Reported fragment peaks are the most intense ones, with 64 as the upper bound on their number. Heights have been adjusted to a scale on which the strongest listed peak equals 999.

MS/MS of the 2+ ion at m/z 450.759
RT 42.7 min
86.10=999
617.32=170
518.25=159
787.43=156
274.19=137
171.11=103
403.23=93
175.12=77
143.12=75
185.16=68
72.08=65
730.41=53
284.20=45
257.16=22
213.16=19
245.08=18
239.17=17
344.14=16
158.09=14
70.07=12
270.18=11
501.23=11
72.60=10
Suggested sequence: LGLVDEVR
Assignment confidence: confident, 99%
Mods: none
Formula: C39H69N11O13
Monoisotopic mass: 899.5076 Da
Explained intensity: 98%
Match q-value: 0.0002
Protein match: Threonine synthase (thrC, A0A0K2GD70)
Position in protein: 255-262
Protein's organism: Nitrospira moscoviensis
Peak assignments:
ion	m/z
imm. V	72.08
imm. L/I	86.10
a2	143.12
y1-NH3	158.09
b2	171.11
y1	175.12
int LV-CO	185.16
int LV	213.16
int DE	245.08
y2-NH3	257.16
int GLV	270.18
y2	274.19
b3	284.20
int VDE	344.14
y3	403.23
y4-NH3	501.23
y4	518.25
y5	617.32
y6	730.41
y7	787.43

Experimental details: In terms of species, the sample is from Nitrospira moscoviensis. Sample details: run type: fraction series; strain: M-1; genome: NZ_CP011801.1; material: cells; medium: NOB mineral salts medium with nitrite; setting: membrane bioreactor, steady state; extract: soluble protein fraction, high pH reversed-phase fractionated; fraction: high pH fraction 2. The digestion used trypsin. The instrument used was Q Exactive.